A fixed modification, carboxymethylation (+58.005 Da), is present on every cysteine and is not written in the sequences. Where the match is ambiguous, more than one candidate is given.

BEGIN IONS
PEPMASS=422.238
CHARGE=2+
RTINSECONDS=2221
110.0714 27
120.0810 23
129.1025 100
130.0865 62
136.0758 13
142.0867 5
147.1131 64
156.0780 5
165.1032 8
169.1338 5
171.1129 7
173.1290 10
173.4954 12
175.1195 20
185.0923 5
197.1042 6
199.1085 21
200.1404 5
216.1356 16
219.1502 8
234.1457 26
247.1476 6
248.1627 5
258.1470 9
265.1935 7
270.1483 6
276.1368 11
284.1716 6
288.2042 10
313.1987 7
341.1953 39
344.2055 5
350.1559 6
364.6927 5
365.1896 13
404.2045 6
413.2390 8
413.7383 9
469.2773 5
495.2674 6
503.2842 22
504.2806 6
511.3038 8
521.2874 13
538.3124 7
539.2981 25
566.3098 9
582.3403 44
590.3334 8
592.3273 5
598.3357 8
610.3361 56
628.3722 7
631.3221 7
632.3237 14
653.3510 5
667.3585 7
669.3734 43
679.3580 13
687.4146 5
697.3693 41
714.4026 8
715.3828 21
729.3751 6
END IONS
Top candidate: [Formyl]-VGRPTASK, fairly confident, 85%
Calculated mass: 842.4610 Da | Cleavages seen: 5 of 7 | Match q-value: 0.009 | Source protein: Nuclear ubiquitous casein and cyclin-dependent kinase substrate 1 (NUCKS1, Q9H1E3) | Residues: 189-196 | Neutral mass: 842.461 Da | Residues whose order the peaks leave open: V1-G2, P4-T5
Annotation:
m/z 147.1131: y1
m/z 234.1457: y2
m/z 503.2842: y5
m/z 185.0923: b2
m/z 341.1953: b3
m/z 539.2981: b5
m/z 270.1483: b5^2
m/z 610.3361: b6
m/z 697.3693: b7
m/z 129.1025: y1-H2O
m/z 130.0865: y1-NH3
m/z 216.1356: y2-H2O
m/z 521.2874: b5-H2O
m/z 592.3273: b6-H2O
m/z 679.3580: b7-H2O
m/z 313.1987: a3
m/z 511.3038: a5
m/z 582.3403: a6
m/z 669.3734: a7
m/z 413.2390: precursor-H2O^2
m/z 171.1129: PT-CO internal
m/z 199.1085: PT internal
m/z 413.7383: precursor-H2O^2 13C

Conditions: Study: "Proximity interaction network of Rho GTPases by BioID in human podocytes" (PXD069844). Organism(s): Homo sapiens. The sample: material: immortalized podocytes, streptavidin pulldown; treatment: BioID bait Rac1; genotype: wild type. Proteolysis: trypsin. Tandem mass spectra were obtained on Orbitrap Fusion.